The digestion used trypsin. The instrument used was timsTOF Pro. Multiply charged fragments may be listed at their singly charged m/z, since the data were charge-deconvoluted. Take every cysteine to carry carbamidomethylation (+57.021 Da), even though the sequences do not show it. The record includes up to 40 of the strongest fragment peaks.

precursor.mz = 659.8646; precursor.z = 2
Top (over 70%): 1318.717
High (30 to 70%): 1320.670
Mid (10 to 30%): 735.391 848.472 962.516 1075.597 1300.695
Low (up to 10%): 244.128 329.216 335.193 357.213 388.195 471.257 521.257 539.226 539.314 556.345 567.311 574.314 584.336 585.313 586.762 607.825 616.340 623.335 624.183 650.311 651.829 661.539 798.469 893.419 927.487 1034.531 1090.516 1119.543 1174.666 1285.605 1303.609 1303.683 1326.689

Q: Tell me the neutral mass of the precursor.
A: Neutral mass = 2 × (m/z − 1.00728) = 1317.715 Da.

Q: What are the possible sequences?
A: SGVINLK(hib)DATSK
How sure: high, 90%

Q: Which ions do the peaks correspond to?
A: 244.13 -> b3, 329.22 -> a4, 335.19 -> y3, 357.21 -> b4, 471.26 -> b5, 521.26 -> y5, 556.35 -> a6, 567.31 -> b6-NH3, 584.34 -> b6, 735.39 -> y6, 798.47 -> b7, 848.47 -> y7, 962.52 -> y8, 1075.60 -> y9, 1174.67 -> y10, 1318.72 -> parent